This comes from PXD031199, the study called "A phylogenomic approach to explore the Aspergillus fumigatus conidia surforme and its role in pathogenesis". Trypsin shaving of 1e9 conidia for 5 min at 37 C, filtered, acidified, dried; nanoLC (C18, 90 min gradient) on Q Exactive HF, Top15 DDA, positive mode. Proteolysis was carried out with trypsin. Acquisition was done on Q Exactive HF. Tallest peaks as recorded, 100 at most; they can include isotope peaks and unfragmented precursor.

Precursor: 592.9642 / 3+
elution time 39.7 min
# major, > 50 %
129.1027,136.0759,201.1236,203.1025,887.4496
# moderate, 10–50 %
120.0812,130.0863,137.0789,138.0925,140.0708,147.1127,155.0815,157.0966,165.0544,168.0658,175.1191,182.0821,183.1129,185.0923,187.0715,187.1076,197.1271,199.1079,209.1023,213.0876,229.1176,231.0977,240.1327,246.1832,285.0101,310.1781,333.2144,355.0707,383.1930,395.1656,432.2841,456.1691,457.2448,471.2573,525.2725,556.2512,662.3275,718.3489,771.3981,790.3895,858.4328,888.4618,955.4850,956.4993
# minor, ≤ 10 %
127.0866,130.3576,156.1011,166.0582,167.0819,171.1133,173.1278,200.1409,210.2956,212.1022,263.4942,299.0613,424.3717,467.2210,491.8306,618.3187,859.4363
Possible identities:
* EVPGLDAAHPGGEDVSVK: 0.90
Modified residues: none | Elemental formula: C76H121N21O28 | Calculated mass: 1775.8690 Da | Mass error: +1.0 ppm | Explained intensity: 31% | Bond coverage: 8 of 17 | Termini: one end was not made by the enzyme
Ion assignments: 147.1127: y_1, 246.1832: y_2, 333.2144: y_3, 432.2841: y_4, 790.3895: y_8, 887.4496: y_9, 229.1176: b_2, 383.1930: b_4, 129.1027: y_1-H2O, 130.0863: y_1-NH3, 201.1236: a_2, 212.1022: internal PGG, 395.1656: internal DAAH